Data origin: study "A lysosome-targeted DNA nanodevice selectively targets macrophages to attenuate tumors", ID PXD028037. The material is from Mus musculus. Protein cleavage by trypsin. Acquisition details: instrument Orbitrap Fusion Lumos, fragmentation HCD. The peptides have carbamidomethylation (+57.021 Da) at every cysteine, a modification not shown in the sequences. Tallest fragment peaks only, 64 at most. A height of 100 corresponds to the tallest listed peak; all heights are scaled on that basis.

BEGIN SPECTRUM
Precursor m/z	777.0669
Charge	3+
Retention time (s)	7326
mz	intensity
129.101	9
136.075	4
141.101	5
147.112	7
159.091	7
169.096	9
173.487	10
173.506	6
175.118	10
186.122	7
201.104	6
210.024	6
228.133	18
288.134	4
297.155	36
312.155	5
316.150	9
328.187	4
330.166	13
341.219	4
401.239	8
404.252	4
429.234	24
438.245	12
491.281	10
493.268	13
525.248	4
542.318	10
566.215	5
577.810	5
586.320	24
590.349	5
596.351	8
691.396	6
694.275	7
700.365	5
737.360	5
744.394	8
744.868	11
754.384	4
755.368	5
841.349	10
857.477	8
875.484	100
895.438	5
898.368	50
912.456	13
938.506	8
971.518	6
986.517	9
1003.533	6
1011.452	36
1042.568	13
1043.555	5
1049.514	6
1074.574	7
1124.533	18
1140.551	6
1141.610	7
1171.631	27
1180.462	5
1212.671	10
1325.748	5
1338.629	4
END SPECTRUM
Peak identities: 129.10 is y1-H2O | 141.10 is int(PA-CO) | 147.11 is y1 | 159.09 is W immonium | 169.10 is int(PA) | 228.13 is int(NL) | 288.13 is b2 | 297.16 is int(PAQ) | 404.25 is y4 | 429.23 is y9-H2O++ | 438.25 is y9++ | 491.28 is y5 | 493.27 is y10-H2O++ | 525.25 is int(PMPAQ) | 577.81 is y12-NH3++ | 586.32 is y12++ | 590.35 is y6 | 691.40 is y7 | 700.37 is y14++ | 754.38 is b7-H2O | 755.37 is b7-NH3 | 857.48 is y9-H2O | 875.48 is y9 | 912.46 is b9-H2O | 986.52 is y10-NH3 | 1003.53 is y10 | 1074.57 is y11 | 1140.55 is b11-H2O | 1171.63 is y12
Best candidate: WTNLGTVGTPMPAQPSTVSSGLK [0.99]
Modified residues: none; Monoisotopic mass: 2328.1784 Da; Precursor error: +0.2 ppm; Share of listed intensity explained: 54%; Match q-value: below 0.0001; Protein's organism: Mus musculus; Observed mass: 2328.179 Da